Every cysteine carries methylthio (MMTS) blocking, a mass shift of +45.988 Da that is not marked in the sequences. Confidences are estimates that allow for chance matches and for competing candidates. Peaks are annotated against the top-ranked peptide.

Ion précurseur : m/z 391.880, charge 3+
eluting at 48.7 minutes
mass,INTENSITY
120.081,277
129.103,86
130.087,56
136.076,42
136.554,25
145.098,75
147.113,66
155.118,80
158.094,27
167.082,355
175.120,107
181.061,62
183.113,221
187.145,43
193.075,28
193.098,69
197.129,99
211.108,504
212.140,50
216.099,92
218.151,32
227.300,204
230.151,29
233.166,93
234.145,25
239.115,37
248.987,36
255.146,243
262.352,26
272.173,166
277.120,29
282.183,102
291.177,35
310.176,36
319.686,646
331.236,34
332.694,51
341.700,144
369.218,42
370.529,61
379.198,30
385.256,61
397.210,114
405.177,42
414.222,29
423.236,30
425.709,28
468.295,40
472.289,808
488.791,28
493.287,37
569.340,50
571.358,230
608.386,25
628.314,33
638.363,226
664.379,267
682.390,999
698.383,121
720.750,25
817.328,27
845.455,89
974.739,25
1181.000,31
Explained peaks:
147.113,y1
218.151,y2
331.236,y3
468.295,y4
569.340,y5
698.383,y6
845.455,y7
216.099,b2
129.103,y1-18
130.087,y1-17
414.222,y7-18^2
120.081,F immonium
Best candidate: SQLFETHLAK, 90%
PTMs: none | Monoisotopic mass: 1172.6190 Da | Cleavages seen: 8 of 9 | Observed mass: 1172.618 Da | Residues whose order the peaks leave open: S1-Q2

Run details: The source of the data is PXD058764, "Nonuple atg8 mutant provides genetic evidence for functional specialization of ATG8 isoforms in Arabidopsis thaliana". Sampled organism(s): Arabidopsis thaliana. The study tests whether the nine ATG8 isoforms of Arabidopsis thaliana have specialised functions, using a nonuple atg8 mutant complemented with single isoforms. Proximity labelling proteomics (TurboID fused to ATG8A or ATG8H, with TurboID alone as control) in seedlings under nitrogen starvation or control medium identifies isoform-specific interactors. Sample conditions: strain: Col-0; material: seedlings, 7-day-old; extract: streptavidin pull-down of biotinylated proteins, on-bead trypsin digest. Protein cleavage by trypsin. Run on Orbitrap Exploris 480, fragmented with HCD.